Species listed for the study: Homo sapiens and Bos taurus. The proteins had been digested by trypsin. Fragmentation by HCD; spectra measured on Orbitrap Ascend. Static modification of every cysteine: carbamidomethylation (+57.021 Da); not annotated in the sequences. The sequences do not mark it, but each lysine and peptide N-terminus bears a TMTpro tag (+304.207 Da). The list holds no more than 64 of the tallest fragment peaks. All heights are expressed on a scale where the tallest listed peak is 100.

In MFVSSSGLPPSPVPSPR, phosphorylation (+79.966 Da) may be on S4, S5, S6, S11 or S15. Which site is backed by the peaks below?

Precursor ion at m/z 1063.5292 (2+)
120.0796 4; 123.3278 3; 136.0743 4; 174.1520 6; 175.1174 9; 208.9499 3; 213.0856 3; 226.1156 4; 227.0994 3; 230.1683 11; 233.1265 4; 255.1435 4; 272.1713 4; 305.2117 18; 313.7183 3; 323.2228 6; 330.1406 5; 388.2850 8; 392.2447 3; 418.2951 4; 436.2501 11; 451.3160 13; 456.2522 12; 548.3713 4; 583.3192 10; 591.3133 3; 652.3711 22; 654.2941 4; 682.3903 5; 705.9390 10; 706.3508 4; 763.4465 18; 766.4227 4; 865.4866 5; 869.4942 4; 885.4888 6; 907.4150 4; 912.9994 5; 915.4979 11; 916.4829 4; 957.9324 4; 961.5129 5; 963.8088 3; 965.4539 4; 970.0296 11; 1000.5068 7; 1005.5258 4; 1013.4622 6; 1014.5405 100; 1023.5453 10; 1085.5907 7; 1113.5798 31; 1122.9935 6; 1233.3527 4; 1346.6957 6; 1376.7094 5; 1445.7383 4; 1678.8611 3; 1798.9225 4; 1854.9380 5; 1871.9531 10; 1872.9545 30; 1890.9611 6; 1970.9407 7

Site = S11; peptide = MFVSSSGLPPS(ph)PVPSPR. S11 fits y4 at 456.2522 and y6 at 652.3711; the alternative, S15, fails to. A fit to b7 at 1000.5068, y9 at 1013.4622 and b8 at 1113.5798 is obtained with S11 and not with S6. S11 accounts for b7 at 1000.5068, y9 at 1013.4622 and b8 at 1113.5798, which S5 cannot do.

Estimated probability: 0.99
Fragment annotation: F immonium 120.0796 | y1 175.1174 | y2-17 255.1435 | y2 272.1713 | whole tag 305.2117 | b1 436.2501 | y4 456.2522 | b2 583.3192 | y6 652.3711 | b3 682.3903 | y9-98 915.4979 | b7 1000.5068 | y9 1013.4622 | precursor-98^2 1014.5405 | y11-98 1085.5907 | b8 1113.5798 | y14-98 1346.6957 | b11-98 1376.7094 | y15-98 1445.7383